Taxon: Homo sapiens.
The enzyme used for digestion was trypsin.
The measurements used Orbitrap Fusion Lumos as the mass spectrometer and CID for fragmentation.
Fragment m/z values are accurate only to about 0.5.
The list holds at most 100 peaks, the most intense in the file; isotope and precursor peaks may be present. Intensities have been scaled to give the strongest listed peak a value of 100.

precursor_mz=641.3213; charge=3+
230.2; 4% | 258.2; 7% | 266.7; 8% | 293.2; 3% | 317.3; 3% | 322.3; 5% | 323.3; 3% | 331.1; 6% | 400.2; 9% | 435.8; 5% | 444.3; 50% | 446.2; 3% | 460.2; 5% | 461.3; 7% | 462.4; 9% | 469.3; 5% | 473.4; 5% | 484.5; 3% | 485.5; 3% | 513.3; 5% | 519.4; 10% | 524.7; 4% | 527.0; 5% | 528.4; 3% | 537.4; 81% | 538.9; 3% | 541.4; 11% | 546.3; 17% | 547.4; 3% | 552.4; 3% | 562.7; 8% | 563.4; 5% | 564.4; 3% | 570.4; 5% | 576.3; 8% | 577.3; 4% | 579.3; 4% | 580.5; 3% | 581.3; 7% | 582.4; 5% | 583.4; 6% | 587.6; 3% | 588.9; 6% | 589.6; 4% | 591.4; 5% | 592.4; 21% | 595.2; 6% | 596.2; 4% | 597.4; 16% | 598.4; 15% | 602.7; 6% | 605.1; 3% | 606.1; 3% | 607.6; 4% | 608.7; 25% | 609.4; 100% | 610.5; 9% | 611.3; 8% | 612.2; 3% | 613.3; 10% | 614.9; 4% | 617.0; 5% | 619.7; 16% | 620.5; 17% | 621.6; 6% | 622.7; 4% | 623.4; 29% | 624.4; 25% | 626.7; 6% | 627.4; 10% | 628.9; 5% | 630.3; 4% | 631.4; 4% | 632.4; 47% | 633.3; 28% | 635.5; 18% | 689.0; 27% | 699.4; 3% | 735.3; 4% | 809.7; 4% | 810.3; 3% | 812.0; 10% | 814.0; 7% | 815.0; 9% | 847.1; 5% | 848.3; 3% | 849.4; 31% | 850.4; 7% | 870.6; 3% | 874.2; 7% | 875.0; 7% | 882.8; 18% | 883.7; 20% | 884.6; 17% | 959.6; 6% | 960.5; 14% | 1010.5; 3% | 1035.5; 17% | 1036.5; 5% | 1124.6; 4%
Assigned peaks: 266.7 y2(2+), 317.3 b1, 444.3 y5(2+), 537.4 y7(2+), 546.3 b3, 547.4 b3 iso1, 635.5 precursor-H2O(3+), 689.0 y10(2+), 849.4 b6, 850.4 b6 iso1, 1035.5 b8, 1036.5 b8 iso1
Candidate peptides:
1) (+229.16)-SNDSTDGEPEEK(+229.16)R, probability 98%
Mods: a TMT 6/10/11-plex tag on the N-terminus and a TMT 6/10/11-plex tag on K12
Chemical formula: C72[13C]8H130N20[15N]2O32
Precursor error: -0.5 ppm
Explained intensity: 25%
Bonds covered: 5 of 12
Protein: TATA-binding protein-associated factor 172 (BTAF1, O14981)
Protein positions: 234-246
Taxon: Homo sapiens
Order not fixed by the main ion series: N2-D3, S4-D6, G7-E8, P9-E11, K12-R13